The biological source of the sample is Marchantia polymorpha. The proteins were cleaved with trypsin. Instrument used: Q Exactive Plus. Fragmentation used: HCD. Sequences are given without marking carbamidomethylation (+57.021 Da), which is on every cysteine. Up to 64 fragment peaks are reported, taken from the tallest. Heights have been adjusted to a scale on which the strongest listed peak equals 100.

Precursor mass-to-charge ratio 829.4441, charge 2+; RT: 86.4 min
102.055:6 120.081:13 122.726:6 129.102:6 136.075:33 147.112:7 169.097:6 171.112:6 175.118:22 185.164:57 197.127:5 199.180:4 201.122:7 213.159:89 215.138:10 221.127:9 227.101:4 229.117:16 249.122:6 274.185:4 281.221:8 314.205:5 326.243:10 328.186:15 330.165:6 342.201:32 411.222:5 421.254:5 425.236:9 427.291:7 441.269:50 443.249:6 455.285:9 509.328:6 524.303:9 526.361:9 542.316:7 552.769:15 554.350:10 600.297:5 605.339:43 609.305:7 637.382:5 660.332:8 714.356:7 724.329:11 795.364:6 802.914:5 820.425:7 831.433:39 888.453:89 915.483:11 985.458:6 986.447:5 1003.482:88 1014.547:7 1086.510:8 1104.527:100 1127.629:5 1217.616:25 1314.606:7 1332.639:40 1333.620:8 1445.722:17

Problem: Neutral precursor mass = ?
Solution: Evaluating 2 × (m/z − 1.00728) gives 1656.874 Da.

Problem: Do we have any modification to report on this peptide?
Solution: Affirmative: deamidation on N7.

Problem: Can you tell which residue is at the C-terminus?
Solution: Arginine (R).

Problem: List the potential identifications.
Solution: VLLDLTN[Deamidated]GPEPSFVR
Confidence: 99%

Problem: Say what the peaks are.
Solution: imm(E) = 102.055 | imm(F) = 120.081 | y1 = 175.118 | a2 = 185.164 | internal LT-H2O = 197.127 | internal LD-CO = 201.122 | b2 = 213.159 | internal LT = 215.138 | internal PE = 227.101 | internal LD = 229.117 | y2 = 274.185 | b3 = 326.243 | internal DLT = 330.165 | internal LLD = 342.201 | y3 = 421.254 | b4 = 441.269 | internal LDLT = 443.249 | internal LLDL = 455.285 | a5 = 526.361 | y10²⁺ = 552.769 | b5 = 554.350 | y5 = 605.339 | y11²⁺ = 609.305 | y13-H2O²⁺ = 714.356 | y7 = 831.433 | y8 = 888.453 | y9-NH3 = 986.447 | y9 = 1003.482 | y10-H2O = 1086.510 | y10 = 1104.527 | y11 = 1217.616 | y12 = 1332.639 | y13 = 1445.722